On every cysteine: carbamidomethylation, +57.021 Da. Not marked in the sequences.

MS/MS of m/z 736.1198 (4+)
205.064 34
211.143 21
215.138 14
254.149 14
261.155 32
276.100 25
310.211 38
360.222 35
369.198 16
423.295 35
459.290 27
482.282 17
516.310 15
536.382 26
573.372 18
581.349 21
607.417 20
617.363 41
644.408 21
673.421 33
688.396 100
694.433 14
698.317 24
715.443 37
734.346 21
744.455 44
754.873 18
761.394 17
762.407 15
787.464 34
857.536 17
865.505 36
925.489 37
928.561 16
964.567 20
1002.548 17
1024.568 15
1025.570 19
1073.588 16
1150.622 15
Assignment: VRDFTDKEQEFLCTVANTVATVLER
ID confidence: 90%
Molecular formula: C127H205N35O43S | Theoretical neutral mass: 2940.4651 Da | Explained intensity: 28% | Backbone bonds with an ion: 9 of 24 | From protein: histidine kinase (NITMOv2_3256, A0A0K2GFC2) | Location: 329-353 | Species: Nitrospira moscoviensis | Measured neutral mass: 2940.450 Da
Peak assignments: 516.310 y4, 617.363 y5, 688.396 y6, 698.317 b11(2+), 734.346 b6, 754.873 b12(2+), 787.464 y7, 1002.548 y9, 1073.588 y10

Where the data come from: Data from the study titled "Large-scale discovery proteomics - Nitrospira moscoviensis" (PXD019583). The sample was prepared from Nitrospira moscoviensis. enzyme=trypsin. The data come from Q Exactive.